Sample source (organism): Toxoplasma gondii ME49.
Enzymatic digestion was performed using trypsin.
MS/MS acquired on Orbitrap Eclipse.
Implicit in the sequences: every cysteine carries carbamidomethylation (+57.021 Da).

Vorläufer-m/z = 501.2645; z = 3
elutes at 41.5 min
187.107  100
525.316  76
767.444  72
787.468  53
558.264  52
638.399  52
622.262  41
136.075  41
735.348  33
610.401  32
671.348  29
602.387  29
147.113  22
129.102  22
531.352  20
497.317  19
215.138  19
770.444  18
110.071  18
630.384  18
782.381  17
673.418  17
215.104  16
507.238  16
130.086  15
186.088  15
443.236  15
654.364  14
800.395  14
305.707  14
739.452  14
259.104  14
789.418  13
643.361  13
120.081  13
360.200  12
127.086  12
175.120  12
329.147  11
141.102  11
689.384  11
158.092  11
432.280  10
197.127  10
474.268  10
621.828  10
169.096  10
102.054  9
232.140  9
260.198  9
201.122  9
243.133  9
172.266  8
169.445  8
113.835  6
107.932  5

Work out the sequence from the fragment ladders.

The 3+ precursor ion, m/z 501.2645, has neutral mass 1500.772 Da.

y ladder as read from the C-terminus, with water plus a proton (19.018) as the base:
y1 175.120: +156.102 = R
y2 232.140: +57.020 = G
y3 360.200: +128.060 = Q
y4 507.238: +147.038 = M(+15.99)
y5 622.262: +115.024 = D
y6 735.348: +113.086 = L/I
From the final y ion to the whole peptide (MH+): 766.43 = a gap that this step does not resolve

From a start of one proton (1.007), the b ions read from the N-terminal end:
b? 525.316: +524.309 = a gap that this step does not resolve
b? 638.399: +113.083 = L/I
b? 767.444: +129.045 = E

Result: [524.309 Da]LELDM[+15.9949]QGR, incomplete where a mass is shown. I and L are not distinguished.

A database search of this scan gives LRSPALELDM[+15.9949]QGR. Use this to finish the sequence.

524.309 = LRSPA (calculated 524.307)
Peptide mass: 1500.772 Da (calculated).

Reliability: 0.99
Labelled peaks:
imm E: 102.054
b(2)-NH3^2+: 127.086
y(1)-NH3: 158.092
y(1): 175.120
y(2): 232.140
y(3): 360.200
y(4)-CH4SO: 443.236
y(4): 507.238
b(5): 525.316
y(5)-CH4SO: 558.264
a(6): 610.401
y(5): 622.262
b(6): 638.399
y(6)-CH4SO: 671.348
y(6): 735.348
a(7): 739.452
b(7): 767.444
y(7)-CH4SO: 800.395
Probably co-isolated: DVNAAVATIK/2 at m/z 501.28, with y(1) 147.113, b(2) 215.104, y(2) 260.198, b(3) 329.147, y(4) 432.280, y(5) 531.352, y(6) 602.387, y(8) 787.468